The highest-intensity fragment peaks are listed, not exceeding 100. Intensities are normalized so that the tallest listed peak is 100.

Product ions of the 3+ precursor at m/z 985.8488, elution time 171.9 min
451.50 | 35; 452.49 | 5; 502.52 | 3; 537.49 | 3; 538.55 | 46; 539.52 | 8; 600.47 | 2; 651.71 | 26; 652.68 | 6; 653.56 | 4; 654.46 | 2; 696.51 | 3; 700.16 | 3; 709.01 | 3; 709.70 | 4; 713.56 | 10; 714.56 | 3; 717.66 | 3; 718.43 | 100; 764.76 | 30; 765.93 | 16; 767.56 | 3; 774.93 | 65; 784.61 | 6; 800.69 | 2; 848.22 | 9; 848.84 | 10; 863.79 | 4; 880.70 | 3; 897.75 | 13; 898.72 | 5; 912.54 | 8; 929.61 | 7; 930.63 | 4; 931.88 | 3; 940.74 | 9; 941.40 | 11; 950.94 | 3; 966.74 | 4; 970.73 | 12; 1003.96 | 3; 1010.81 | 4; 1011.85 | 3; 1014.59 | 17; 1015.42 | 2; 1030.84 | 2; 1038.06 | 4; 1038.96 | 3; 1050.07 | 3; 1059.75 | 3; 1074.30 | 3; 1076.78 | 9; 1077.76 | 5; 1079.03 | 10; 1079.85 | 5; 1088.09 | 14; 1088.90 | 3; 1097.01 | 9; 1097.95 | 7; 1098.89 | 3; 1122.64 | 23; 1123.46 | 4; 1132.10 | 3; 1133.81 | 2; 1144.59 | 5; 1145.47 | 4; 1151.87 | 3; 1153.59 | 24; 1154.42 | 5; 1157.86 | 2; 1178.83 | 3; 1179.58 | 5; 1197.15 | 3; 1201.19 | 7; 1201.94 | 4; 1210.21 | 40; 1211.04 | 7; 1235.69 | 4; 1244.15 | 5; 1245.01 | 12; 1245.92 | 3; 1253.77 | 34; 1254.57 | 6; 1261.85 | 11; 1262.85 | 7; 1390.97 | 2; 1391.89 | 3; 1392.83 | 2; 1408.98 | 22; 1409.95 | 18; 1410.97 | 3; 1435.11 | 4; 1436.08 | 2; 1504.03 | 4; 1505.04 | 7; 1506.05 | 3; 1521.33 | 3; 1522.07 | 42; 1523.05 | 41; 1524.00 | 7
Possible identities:
- NQEDLLSEFGQFLPDANSSVLLSK[+304.2071]	very strong, 99%
PTMs: a TMTpro tag on K24
Chemical formula: C125[13C]7H208N30[15N]2O44
Calculated mass: 2954.5198 Da
Mass error: +1.6 ppm
Matched intensity: 47%
Bonds covered: 16 of 23
Neutral mass: 2954.525 Da
Ion assignments:
  774.93 y12^2+
  538.55 y2
  1522.07 b13
  1523.05 b13 isotope
  451.50 y1
  764.76 y4
  651.71 y3
  1408.98 b12
  1409.95 b12 isotope
  765.93 y4 isotope
  1261.85 b11
  713.56 b6
  1079.03 y17^2+
  1076.78 b9
  848.22 y13^2+
  940.74 y15^2+
  539.52 y2 isotope
  1262.85 b11 isotope
  929.61 b8
  652.68 y3 isotope
  1077.76 b9 isotope
  452.49 y1 isotope
  1435.11 y11
  863.79 y5
  930.63 b8 isotope
  714.56 b6 isotope
  1178.83 y19^2+
  1151.87 y8
  950.94 y6
  800.69 b7
  1436.08 y11 isotope
  600.47 b5
  1133.81 b10

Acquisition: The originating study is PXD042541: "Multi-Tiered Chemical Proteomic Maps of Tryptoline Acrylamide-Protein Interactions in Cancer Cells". The sample under study is from Homo sapiens. Recorded for this sample: strain: Ramos; material: cells. Cleaved with trypsin. How were the ions fragmented? By CID. The fragment scans are low resolution (about ±0.5 m/z).